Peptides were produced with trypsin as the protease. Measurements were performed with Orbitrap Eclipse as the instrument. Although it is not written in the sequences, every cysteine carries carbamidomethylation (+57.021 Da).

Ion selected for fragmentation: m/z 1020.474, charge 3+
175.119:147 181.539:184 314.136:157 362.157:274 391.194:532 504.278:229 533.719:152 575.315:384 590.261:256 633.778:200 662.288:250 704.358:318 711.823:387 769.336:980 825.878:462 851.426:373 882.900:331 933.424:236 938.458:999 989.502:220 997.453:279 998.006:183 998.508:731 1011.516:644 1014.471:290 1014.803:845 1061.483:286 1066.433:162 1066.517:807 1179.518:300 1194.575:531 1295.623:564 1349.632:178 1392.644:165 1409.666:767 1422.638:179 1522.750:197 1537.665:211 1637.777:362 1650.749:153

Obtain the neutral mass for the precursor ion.
A neutral mass of 3058.400 Da follows from (m/z − 1.00728) × 3.

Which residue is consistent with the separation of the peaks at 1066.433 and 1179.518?
A residue mass of 113.084, that of leucine or isoleucine (L/I), matches the observed gap of 113.085.

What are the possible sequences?
HSHPGFGCWLSGVDINTQQSFEALSER [99%]

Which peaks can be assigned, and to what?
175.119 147 y1
181.539 184 ?
314.136 157 ?
362.157 274 b3
391.194 532 y3
504.278 229 y4
533.719 152 b9²⁺
575.315 384 y5
590.261 256 b10²⁺
633.778 200 b11²⁺
662.288 250 b12²⁺
704.358 318 y6
711.823 387 b13²⁺
769.336 980 b14²⁺
825.878 462 b15²⁺
851.426 373 y7
882.900 331 b16²⁺
933.424 236 b17²⁺
938.458 999 y8
989.502 220 ?
997.453 279 b18²⁺
998.006 183 ?
998.508 731 ?
1011.516 644 ?
1014.471 290 parent-H2O³⁺
1014.803 845 parent-NH3³⁺
1061.483 286 b19²⁺
1066.433 162 b9
1066.517 807 y9
1179.518 300 b10
1194.575 531 y10
1295.623 564 y11
1349.632 178 y24²⁺
1392.644 165 y12-NH3
1409.666 767 y12
1422.638 179 b13
1522.750 197 y13
1537.665 211 b14
1637.777 362 y14
1650.749 153 b15

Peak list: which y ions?
y1, y3, y4, y5, y6, y7, y8, y9, y10, y11, y12, y13, y14 and y24.

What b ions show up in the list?
b3, b9, b10, b11, b12, b13, b14, b15, b16, b17, b18 and b19.

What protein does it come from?
26S proteasome non-ATPase regulatory subunit 14 (PSMD14, O00487), residues 113 to 139.